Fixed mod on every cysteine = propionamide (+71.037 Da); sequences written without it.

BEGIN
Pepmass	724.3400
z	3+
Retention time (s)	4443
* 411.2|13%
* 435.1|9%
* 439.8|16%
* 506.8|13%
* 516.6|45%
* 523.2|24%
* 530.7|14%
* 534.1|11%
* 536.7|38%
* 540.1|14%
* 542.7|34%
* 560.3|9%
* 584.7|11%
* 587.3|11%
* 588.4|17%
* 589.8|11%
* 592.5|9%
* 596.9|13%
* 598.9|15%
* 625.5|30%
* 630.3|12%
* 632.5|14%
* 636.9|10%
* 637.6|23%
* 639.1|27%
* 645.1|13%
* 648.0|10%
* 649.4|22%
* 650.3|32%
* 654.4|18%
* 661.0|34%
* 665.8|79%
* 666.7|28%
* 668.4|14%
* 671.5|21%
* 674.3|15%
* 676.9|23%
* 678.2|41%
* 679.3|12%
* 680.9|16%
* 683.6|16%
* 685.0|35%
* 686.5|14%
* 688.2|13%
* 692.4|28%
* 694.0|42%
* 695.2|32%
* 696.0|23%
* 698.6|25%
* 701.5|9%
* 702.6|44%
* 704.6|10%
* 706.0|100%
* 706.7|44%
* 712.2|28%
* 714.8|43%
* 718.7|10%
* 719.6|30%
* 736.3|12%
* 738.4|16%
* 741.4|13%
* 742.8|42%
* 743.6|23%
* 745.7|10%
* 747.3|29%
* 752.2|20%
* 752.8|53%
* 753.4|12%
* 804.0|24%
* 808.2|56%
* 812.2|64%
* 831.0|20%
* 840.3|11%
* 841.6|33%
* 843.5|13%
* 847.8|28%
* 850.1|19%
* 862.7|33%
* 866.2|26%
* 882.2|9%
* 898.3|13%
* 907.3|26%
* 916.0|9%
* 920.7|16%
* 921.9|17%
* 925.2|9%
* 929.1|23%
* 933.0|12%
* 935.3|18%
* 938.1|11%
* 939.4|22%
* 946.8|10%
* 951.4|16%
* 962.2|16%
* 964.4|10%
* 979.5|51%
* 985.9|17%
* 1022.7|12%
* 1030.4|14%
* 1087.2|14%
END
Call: KAINDGLEM(ox)GM(ox)DDAIAFEAK (good)
Chemical formula: C91H147N23O34S2
Theoretical neutral mass: 2169.9922 Da
Share of listed intensity explained: 12%
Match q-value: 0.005
From protein: short-chain-enoyl-CoA hydratase (CPZ25_015200, A0A4P9CAJ7)
Protein positions: 209-228
Observed mass: 2169.998 Da
Order taken from the database: K1-E8, G10-M11, D13-A14, A16-K20
Peak identities: 665.8 y12++; 979.5 y9; 678.2 y6; 841.6 b8; 804.0 b15++; 654.4 b12++; 596.9 b11++; 679.3 y6 isotope; 592.5 y11++

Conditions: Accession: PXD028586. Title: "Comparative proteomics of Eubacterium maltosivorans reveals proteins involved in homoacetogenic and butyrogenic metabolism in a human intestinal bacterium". Organism(s): Eubacterium maltosivorans. Conditions of this sample: material: cells; time: late exponential phase. Proteins were digested with trypsin. Instrument used: LTQ Orbitrap. Fragmentation used: CID. Fragment tolerance: 0.5 m/z.